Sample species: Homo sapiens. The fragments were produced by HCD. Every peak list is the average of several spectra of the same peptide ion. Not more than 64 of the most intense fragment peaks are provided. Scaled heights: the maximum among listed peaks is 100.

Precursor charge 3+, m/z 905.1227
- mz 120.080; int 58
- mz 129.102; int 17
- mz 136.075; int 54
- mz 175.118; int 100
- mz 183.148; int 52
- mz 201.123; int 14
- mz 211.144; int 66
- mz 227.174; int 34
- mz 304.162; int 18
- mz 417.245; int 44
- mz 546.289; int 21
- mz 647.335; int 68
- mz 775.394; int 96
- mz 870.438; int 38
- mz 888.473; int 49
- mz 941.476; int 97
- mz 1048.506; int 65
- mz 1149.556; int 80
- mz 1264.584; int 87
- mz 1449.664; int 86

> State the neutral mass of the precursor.
In daltons, 2712.346, from (m/z − 1.00728) × 3.

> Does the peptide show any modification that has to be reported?
Yes, the peptide carries carbamidomethylation on C17.

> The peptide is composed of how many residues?
Length: 24 residues.

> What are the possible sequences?
LPVTNDMVAPLLGQDTC(cam)LQTELER
Confidence: 0.99

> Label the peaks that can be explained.
175.118,y1 +R
304.162,y2 +E
417.245,y3 +L
546.289,y4 +E
647.335,y5 +T
775.394,y6 +Q
888.473,y7 +L
1048.506,y8 +C(cam)
1149.556,y9 +T
1264.584,y10 +D
1449.664,y12 +GQ
211.144,b2 +LP
870.438,b8
941.476,b9 +A
183.148,a2
201.123,internal-VT
227.174,internal-LL

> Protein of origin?
Hydroperoxide isomerase ALOXE3 (ALOXE3, Q9BYJ1), residues 297 to 320.

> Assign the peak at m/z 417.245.
Ion y3 is the peak at m/z 417.245: the last 3 residues (LER), charge 1+.

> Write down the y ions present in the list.
y1, y2, y3, y4, y5, y6, y7, y8, y9, y10 and y12.